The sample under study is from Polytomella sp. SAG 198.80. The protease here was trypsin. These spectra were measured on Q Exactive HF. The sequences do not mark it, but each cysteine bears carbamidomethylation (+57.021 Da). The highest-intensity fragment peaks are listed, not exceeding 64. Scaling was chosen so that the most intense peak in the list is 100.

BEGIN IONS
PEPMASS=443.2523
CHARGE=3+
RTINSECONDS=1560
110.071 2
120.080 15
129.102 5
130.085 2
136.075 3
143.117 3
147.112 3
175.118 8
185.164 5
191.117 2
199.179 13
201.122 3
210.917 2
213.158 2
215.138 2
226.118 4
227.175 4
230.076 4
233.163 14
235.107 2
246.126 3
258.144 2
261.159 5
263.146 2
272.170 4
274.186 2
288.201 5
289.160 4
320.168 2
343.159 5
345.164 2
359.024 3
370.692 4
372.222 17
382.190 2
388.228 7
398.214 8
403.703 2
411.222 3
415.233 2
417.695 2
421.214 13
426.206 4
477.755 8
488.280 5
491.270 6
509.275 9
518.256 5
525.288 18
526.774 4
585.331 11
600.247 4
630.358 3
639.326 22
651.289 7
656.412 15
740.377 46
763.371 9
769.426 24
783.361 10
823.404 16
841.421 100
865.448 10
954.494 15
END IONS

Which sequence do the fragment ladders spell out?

Converting the precursor at m/z 443.2523 (3+) to neutral mass gives 1326.735 Da.

y series, C-terminal residue first, counted from water plus a proton (19.018):
y1 175.118: +156.100 = R
y2 289.160: +114.042 = N
y3 388.228: +99.068 = V
y4 525.288: +137.060 = H
y5 639.326: +114.038 = N
y6 740.377: +101.051 = T
y7 841.421: +101.044 = T
y8 954.494: +113.073 = L/I
Whole peptide (MH+) minus the last y ion: 373.25 = an unread stretch

That gives <gap 373.25>LTTNHVNR; these steps do not settle the rest. L is written for L/I.

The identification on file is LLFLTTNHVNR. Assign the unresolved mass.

373.25 Da is LLF, whose residues add up to 373.237.
Calculated mass 1326.741 Da; observed 1326.735 Da.

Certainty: 99%
Annotation: 175.12 -> y1; 289.16 -> y2; 388.23 -> y3; 525.29 -> y4; 263.15 -> y4^2; 639.33 -> y5; 320.17 -> y5^2; 740.38 -> y6; 370.69 -> y6^2; 841.42 -> y7; 421.21 -> y7^2; 954.49 -> y8; 477.76 -> y8^2; 227.18 -> b2; 823.40 -> y7-H2O; 199.18 -> a2; 215.14 -> int. LT; 233.16 -> int. LF-CO; 261.16 -> int. LF; 110.07 -> immonium H; 120.08 -> immonium F